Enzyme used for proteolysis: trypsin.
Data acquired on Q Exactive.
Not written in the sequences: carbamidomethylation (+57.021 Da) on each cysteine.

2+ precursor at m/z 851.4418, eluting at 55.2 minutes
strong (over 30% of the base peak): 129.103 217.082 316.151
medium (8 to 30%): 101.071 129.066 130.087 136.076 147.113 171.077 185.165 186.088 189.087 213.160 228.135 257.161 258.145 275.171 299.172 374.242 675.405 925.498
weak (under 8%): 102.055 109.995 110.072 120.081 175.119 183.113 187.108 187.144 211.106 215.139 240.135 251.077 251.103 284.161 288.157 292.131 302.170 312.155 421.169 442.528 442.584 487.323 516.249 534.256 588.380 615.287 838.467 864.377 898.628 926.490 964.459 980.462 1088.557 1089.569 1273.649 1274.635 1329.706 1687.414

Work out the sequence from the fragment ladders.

Precursor m/z 851.4418, charge 2+, neutral mass 1700.869 Da.

y series, C-terminal end first, starting from the mass of water plus a proton (19.018):
y1 147.113: +128.095 = K
y2 275.171: +128.058 = Q
y3 374.242: +99.071 = V
y4 487.323: +113.081 = L/I
y5 588.380: +101.057 = T
y6 675.405: +87.025 = S
y7 838.467: +163.062 = Y
y8 925.498: +87.031 = S
y9 1088.557: +163.059 = Y
y11 1273.649: +185.092 = possibly A + N, or G + Q (order not shown)
Remainder from the last y ion to MH+: 428.23 = a stretch of undetermined residues

Stepping through the b ions from the N-terminus, beginning from a proton (1.007):
b2 217.082: +216.075 = possibly D + T, or E + S (order not shown)
b3 316.151: +99.069 = V

b 316.151 plus y 1273.649 differs from the neutral mass plus two protons by 113.08 = L/I

These singly charged ions give only part of the sequence: <gap 216.075>VL<gap 185.092>YSYSTLVQK. L is written for L/I.

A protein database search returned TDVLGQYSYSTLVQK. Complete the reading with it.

TD accounts for the 216.075 gap (calc. 216.075).
GQ accounts for the 185.092 gap (calc. 185.080).
Peptide mass: 1700.862 Da (calculated).

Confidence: 99%
Interpreted peaks: y1 147.11, y2 275.17, y3 374.24, y4 487.32, y5 588.38, y6 675.41, y7 838.47, y8 925.50, y9 1088.56, y11 1273.65, b2 217.08, b3 316.15, y1-H2O 129.10, y1-NH3 130.09, y2-H2O 257.16, y2-NH3 258.15, a2 189.09, a3 288.16, internal VL-CO 185.17, internal GQ 186.09, internal TL-CO 187.14, internal VL 213.16, internal TL 215.14, internal VQ 228.14, internal YS 251.10, internal STL-H2O 284.16, internal QY 292.13, internal LGQ 299.17, internal STL 302.17, imm. Q 101.07, imm. Y 136.08, y9 isotope 1089.57